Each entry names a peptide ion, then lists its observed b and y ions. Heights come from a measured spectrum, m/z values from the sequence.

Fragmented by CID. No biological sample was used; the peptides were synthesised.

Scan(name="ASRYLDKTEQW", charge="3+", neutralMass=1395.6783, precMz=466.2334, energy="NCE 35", ions=[(158.092,1,"b_3²⁺"),(159.076,6,"b_2"),(205.097,25,"y_1"),(296.166,12,"b_5²⁺"),(315.178,3,"b_3"),(333.156,2,"y_2"),(346.174,1,"y_5²⁺"),(353.680,7,"b_6²⁺"),(403.688,1,"y_6²⁺"),(417.727,4,"b_7²⁺"),(460.230,2,"y_7²⁺"),(468.251,1,"b_8²⁺"),(478.241,2,"b_4"),(532.772,10,"b_9²⁺"),(541.761,2,"y_8²⁺"),(563.246,1,"y_4"),(591.325,4,"b_5"),(596.801,100,"b_10²⁺"),(619.812,2,"y_9²⁺"),(663.328,2,"y_10²⁺"),(691.341,2,"y_5"),(706.352,5,"b_6"),(806.368,3,"y_6"),(834.447,1,"b_7"),(919.452,1,"y_7"),(935.495,1,"b_8"),(1064.537,1,"b_9"),(1082.515,1,"y_8")])

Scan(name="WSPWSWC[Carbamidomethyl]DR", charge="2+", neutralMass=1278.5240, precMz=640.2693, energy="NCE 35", ions=[(274.119,4,"b_2"),(290.146,1,"y_2"),(362.148,1,"y_5²⁺"),(371.171,1,"b_3"),(450.177,5,"y_3"),(455.187,1,"y_6²⁺"),(503.714,100,"y_7²⁺"),(547.230,5,"y_8²⁺"),(557.251,3,"b_4"),(636.256,1,"y_4"),(723.288,11,"y_5"),(830.362,2,"b_6"),(909.367,3,"y_6"),(1006.420,20,"y_7"),(1093.452,2,"y_8"),(1105.420,2,"b_8")])

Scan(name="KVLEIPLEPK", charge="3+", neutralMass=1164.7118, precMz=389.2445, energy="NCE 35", ions=[(147.113,1,"y_1"),(171.131,1,"b_3²⁺"),(187.108,1,"y_3²⁺"),(228.171,1,"b_2"),(235.652,1,"b_4²⁺"),(243.650,1,"y_4²⁺"),(244.166,3,"y_2"),(292.176,100,"y_5²⁺"),(292.194,100,"b_5²⁺"),(340.721,6,"b_6²⁺"),(341.255,2,"b_3"),(348.718,2,"y_6²⁺"),(373.208,1,"y_3"),(397.263,1,"b_7²⁺"),(413.239,1,"y_7²⁺"),(461.784,1,"b_8²⁺"),(469.781,1,"y_8²⁺"),(470.297,39,"b_4"),(486.292,5,"y_4"),(510.310,1,"b_9²⁺"),(519.316,1,"y_9²⁺"),(583.345,82,"y_5"),(583.381,82,"b_5"),(680.434,1,"b_6"),(696.429,1,"y_6"),(793.518,1,"b_7"),(825.472,1,"y_7"),(938.556,1,"y_8")])

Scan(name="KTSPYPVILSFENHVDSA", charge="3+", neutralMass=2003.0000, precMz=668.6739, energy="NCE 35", ions=[(230.150,1,"b_2"),(289.153,1,"b_5²⁺"),(292.114,2,"y_3"),(317.182,1,"b_3"),(321.646,1,"y_6²⁺"),(386.167,2,"y_7²⁺"),(387.213,4,"b_7²⁺"),(391.182,3,"y_4"),(414.235,1,"b_4"),(443.755,4,"b_8²⁺"),(459.701,3,"y_8²⁺"),(500.297,12,"b_9²⁺"),(503.217,7,"y_9²⁺"),(528.241,5,"y_5"),(543.813,12,"b_10²⁺"),(559.759,6,"y_10²⁺"),(577.298,6,"b_5"),(616.301,18,"y_11²⁺"),(617.348,12,"b_11²⁺"),(642.284,8,"y_6"),(674.351,1,"b_6"),(681.869,9,"b_12²⁺"),(714.362,1,"y_13²⁺"),(771.327,11,"y_7"),(773.419,9,"b_7"),(795.894,2,"y_14²⁺"),(807.420,35,"b_14²⁺"),(844.420,7,"y_15²⁺"),(856.954,45,"b_15²⁺"),(886.503,11,"b_8"),(914.467,100,"b_16²⁺"),(918.395,5,"y_8"),(938.460,34,"y_17²⁺"),(957.983,16,"b_17²⁺"),(999.587,4,"b_9"),(1005.427,6,"y_9"),(1086.619,1,"b_10"),(1118.511,6,"y_10"),(1231.595,1,"y_11"),(1233.688,1,"b_11")])

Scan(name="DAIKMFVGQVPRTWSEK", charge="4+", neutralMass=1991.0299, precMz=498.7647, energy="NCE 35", ions=[(147.113,1,"y_1"),(182.097,1,"y_3²⁺"),(187.071,11,"b_2"),(214.629,1,"b_4²⁺"),(269.477,1,"y_6³⁺"),(275.137,1,"y_4²⁺"),(276.155,2,"y_2"),(280.149,1,"b_5²⁺"),(300.155,3,"b_3"),(353.683,3,"b_6²⁺"),(363.187,1,"y_3"),(396.544,5,"y_10³⁺"),(403.217,6,"b_7²⁺"),(428.250,3,"b_4"),(429.567,18,"y_11³⁺"),(431.728,3,"b_8²⁺"),(448.248,2,"b_12³⁺"),(501.772,3,"y_8²⁺"),(522.270,3,"y_13³⁺"),(545.292,3,"b_10²⁺"),(549.267,2,"y_4"),(559.291,6,"b_5"),(564.968,28,"y_14³⁺"),(565.801,27,"y_9²⁺"),(594.312,100,"y_10²⁺"),(615.982,3,"b_16³⁺"),(626.342,9,"y_16³⁺"),(643.846,19,"y_11²⁺"),(650.314,1,"y_5"),(706.359,25,"b_6"),(717.380,10,"y_12²⁺"),(722.392,1,"b_13²⁺"),(782.901,6,"y_13²⁺"),(805.428,4,"b_7"),(806.416,2,"y_6"),(815.432,2,"b_14²⁺"),(862.449,1,"b_8"),(903.468,1,"y_7"),(903.490,1,"y_15²⁺"),(923.469,1,"b_16²⁺"),(990.508,1,"b_9"),(1089.576,1,"b_10")])

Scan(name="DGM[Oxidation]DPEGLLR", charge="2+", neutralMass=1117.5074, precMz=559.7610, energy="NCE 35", ions=[(173.056,1,"b_2"),(175.119,8,"y_1"),(288.203,39,"y_2"),(294.179,1,"y_5²⁺"),(320.091,15,"b_3"),(342.706,4,"y_6²⁺"),(400.219,2,"y_7²⁺"),(401.287,5,"y_3"),(435.118,40,"b_4"),(458.309,19,"y_4"),(473.737,26,"y_8²⁺"),(502.247,9,"y_9²⁺"),(532.171,3,"b_5"),(587.351,4,"y_5"),(661.213,8,"b_6"),(684.404,100,"y_6"),(718.235,2,"b_7"),(799.431,61,"y_7"),(831.319,24,"b_8"),(944.403,14,"b_9"),(946.466,1,"y_8")])

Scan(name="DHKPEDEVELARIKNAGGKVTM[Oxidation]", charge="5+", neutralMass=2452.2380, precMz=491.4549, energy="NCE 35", ions=[(160.085,1,"b_4³⁺"),(166.053,5,"y_1"),(191.098,1,"b_3²⁺"),(203.099,1,"b_5³⁺"),(241.442,1,"b_6³⁺"),(253.093,11,"b_2"),(267.101,3,"y_2"),(276.147,1,"y_5²⁺"),(284.456,1,"b_7³⁺"),(304.145,1,"b_5²⁺"),(304.657,2,"y_6²⁺"),(307.832,2,"y_9³⁺"),(317.479,1,"b_8³⁺"),(340.176,4,"y_7²⁺"),(345.527,1,"y_10³⁺"),(360.493,2,"b_9³⁺"),(361.659,8,"b_6²⁺"),(366.169,1,"y_3"),(381.188,4,"b_3"),(397.197,3,"y_8²⁺"),(397.561,3,"y_11³⁺"),(398.188,7,"b_10³⁺"),(421.240,1,"y_12³⁺"),(426.180,8,"b_7²⁺"),(458.934,30,"y_13³⁺"),(461.245,4,"y_9²⁺"),(473.900,15,"b_12³⁺"),(475.714,100,"b_8²⁺"),(478.241,15,"b_4"),(494.264,1,"y_4"),(511.595,4,"b_13³⁺"),(534.971,13,"y_15³⁺"),(540.236,11,"b_9²⁺"),(551.286,35,"y_5"),(554.293,15,"b_14³⁺"),(577.986,16,"y_16³⁺"),(592.308,7,"b_15³⁺"),(595.837,5,"y_11²⁺"),(596.778,5,"b_10²⁺"),(607.283,3,"b_5"),(608.307,24,"y_6"),(616.328,11,"y_17³⁺"),(631.356,6,"y_12²⁺"),(632.296,3,"b_11²⁺"),(634.994,3,"b_17³⁺"),(659.342,4,"y_18³⁺"),(679.344,16,"y_7"),(687.898,7,"y_13²⁺"),(696.699,3,"b_19³⁺"),(710.347,1,"b_12²⁺"),(722.310,2,"b_6"),(729.722,2,"b_20³⁺"),(734.391,1,"y_20³⁺"),(752.419,4,"y_14²⁺"),(763.405,1,"b_21³⁺"),(766.889,2,"b_13²⁺"),(793.387,2,"y_8"),(801.953,1,"y_15²⁺"),(830.936,2,"b_14²⁺"),(851.353,2,"b_7"),(921.482,1,"y_9"),(950.421,1,"b_8"),(951.987,1,"b_17²⁺"),(980.498,1,"b_18²⁺"),(1034.566,1,"y_10"),(1037.036,1,"y_19²⁺"),(1044.545,1,"b_19²⁺"),(1079.464,1,"b_9")])

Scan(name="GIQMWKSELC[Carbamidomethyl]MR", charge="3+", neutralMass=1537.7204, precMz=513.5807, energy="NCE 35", ions=[(171.113,7,"b_2"),(175.119,2,"y_1"),(233.599,1,"y_3²⁺"),(290.141,3,"y_4²⁺"),(299.171,13,"b_3"),(306.159,2,"y_2"),(354.662,2,"y_5²⁺"),(372.697,4,"b_6²⁺"),(398.178,4,"y_6²⁺"),(416.213,3,"b_7²⁺"),(430.212,5,"b_4"),(462.225,10,"y_7²⁺"),(466.190,13,"y_3"),(480.734,19,"b_8²⁺"),(537.276,6,"b_9²⁺"),(555.265,29,"y_8²⁺"),(579.274,11,"y_4"),(616.291,6,"b_5"),(617.291,3,"b_10²⁺"),(620.785,66,"y_9²⁺"),(682.812,1,"b_11²⁺"),(684.815,100,"y_10²⁺"),(708.317,2,"y_5"),(741.357,1,"y_11²⁺"),(744.386,2,"b_6"),(795.349,8,"y_6"),(831.418,1,"b_7"),(960.461,2,"b_8"),(1073.545,1,"b_9"),(1109.523,1,"y_8")])

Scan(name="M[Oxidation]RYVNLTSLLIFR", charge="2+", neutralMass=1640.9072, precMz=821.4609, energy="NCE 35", ions=[(304.144,3,"b_2"),(322.187,3,"y_2"),(374.739,3,"y_6²⁺"),(397.205,7,"b_6²⁺"),(425.263,1,"y_7²⁺"),(435.271,4,"y_3"),(467.207,3,"b_3"),(491.245,3,"b_8²⁺"),(538.827,4,"y_9²⁺"),(548.355,8,"y_4"),(566.276,3,"b_4"),(588.361,2,"y_10²⁺"),(604.329,6,"b_10²⁺"),(660.871,4,"b_11²⁺"),(661.440,10,"y_5"),(669.893,2,"y_11²⁺"),(680.318,6,"b_5"),(734.405,6,"b_12²⁺"),(748.472,24,"y_6"),(793.403,100,"b_6"),(849.519,14,"y_7"),(894.450,1,"b_7"),(962.603,8,"y_8"),(981.482,4,"b_8"),(1076.646,20,"y_9"),(1094.566,7,"b_9"),(1175.715,11,"y_10"),(1207.650,5,"b_10"),(1320.734,9,"b_11"),(1338.778,19,"y_11"),(1467.803,9,"b_12"),(1494.879,2,"y_12")])

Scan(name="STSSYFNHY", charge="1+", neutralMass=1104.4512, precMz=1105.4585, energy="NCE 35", ions=[(319.140,6,"y_2"),(363.151,1,"b_4"),(433.183,14,"y_3"),(526.214,1,"b_5"),(580.251,14,"y_4"),(673.283,2,"b_6"),(743.315,12,"y_5"),(787.326,5,"b_7"),(830.347,14,"y_6"),(917.379,20,"y_7"),(924.385,100,"b_8"),(1018.427,2,"y_8")])

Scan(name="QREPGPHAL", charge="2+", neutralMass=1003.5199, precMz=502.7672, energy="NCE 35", ions=[(203.139,1,"y_2"),(256.135,1,"b_4²⁺"),(285.167,1,"b_2"),(296.166,1,"y_6²⁺"),(333.172,1,"b_6²⁺"),(340.198,1,"y_3"),(360.687,1,"y_7²⁺"),(401.701,22,"b_7²⁺"),(414.210,11,"b_3"),(437.220,31,"b_8²⁺"),(437.251,31,"y_4"),(494.272,100,"y_5"),(511.262,1,"b_4"),(568.284,2,"b_5"),(591.325,10,"y_6"),(665.337,1,"b_6"),(720.367,1,"y_7"),(802.395,2,"b_7"),(873.433,1,"b_8"),(876.469,1,"y_8")])

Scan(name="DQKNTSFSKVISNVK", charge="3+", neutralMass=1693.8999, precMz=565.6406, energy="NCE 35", ions=[(186.598,1,"b_3²⁺"),(224.132,1,"y_4²⁺"),(243.619,2,"b_4²⁺"),(244.093,14,"b_2"),(246.181,5,"y_2"),(294.143,1,"b_5²⁺"),(330.208,4,"y_6²⁺"),(360.224,6,"y_3"),(372.188,3,"b_3"),(394.255,9,"y_7²⁺"),(411.193,2,"b_7²⁺"),(437.771,9,"y_8²⁺"),(447.256,25,"y_4"),(486.231,16,"b_4"),(511.306,18,"y_9²⁺"),(518.757,5,"b_9²⁺"),(554.822,21,"y_10²⁺"),(560.340,2,"y_5"),(568.291,3,"b_10²⁺"),(587.278,6,"b_5"),(605.346,24,"y_11²⁺"),(624.833,7,"b_11²⁺"),(659.409,82,"y_6"),(662.367,64,"y_12²⁺"),(668.349,6,"b_12²⁺"),(674.310,10,"b_6"),(725.370,11,"b_13²⁺"),(726.414,100,"y_13²⁺"),(774.904,12,"b_14²⁺"),(787.504,13,"y_7"),(790.444,2,"y_14²⁺"),(821.379,7,"b_7"),(874.536,14,"y_8"),(908.411,7,"b_8"),(1021.604,3,"y_9"),(1036.506,4,"b_9"),(1108.636,2,"y_10"),(1135.574,1,"b_10"),(1209.684,1,"y_11"),(1248.658,1,"b_11"),(1323.727,1,"y_12"),(1335.690,1,"b_12"),(1449.733,1,"b_13")])

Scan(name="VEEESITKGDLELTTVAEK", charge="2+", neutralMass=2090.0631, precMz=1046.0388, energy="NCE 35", ions=[(347.193,7,"y_3"),(358.161,3,"b_3"),(446.261,9,"y_4"),(487.203,8,"b_4"),(487.245,8,"b_9²⁺"),(502.287,3,"y_9²⁺"),(547.309,8,"y_5"),(574.235,3,"b_5"),(588.311,2,"y_11²⁺"),(601.301,1,"b_11²⁺"),(648.356,16,"y_6"),(652.359,4,"y_12²⁺"),(687.320,7,"b_6"),(702.883,7,"y_13²⁺"),(722.364,7,"b_13²⁺"),(759.425,5,"y_14²⁺"),(761.440,20,"y_7"),(788.367,4,"b_7"),(802.941,15,"y_15²⁺"),(823.412,1,"b_15²⁺"),(867.462,21,"y_16²⁺"),(890.483,15,"y_8"),(908.465,7,"b_17²⁺"),(916.462,8,"b_8"),(931.983,44,"y_17²⁺"),(972.986,13,"b_18²⁺"),(973.484,13,"b_9"),(996.505,4,"y_18²⁺"),(1003.567,35,"y_9"),(1088.511,16,"b_10"),(1118.594,12,"y_10"),(1175.615,100,"y_11"),(1201.595,9,"b_11"),(1303.710,28,"y_12"),(1330.637,13,"b_12"),(1404.758,55,"y_13"),(1443.721,9,"b_13"),(1517.842,7,"y_14"),(1544.769,9,"b_14"),(1604.874,8,"y_15"),(1645.817,5,"b_15"),(1733.917,1,"y_16"),(1744.885,7,"b_16"),(1815.922,6,"b_17"),(1944.965,4,"b_18")])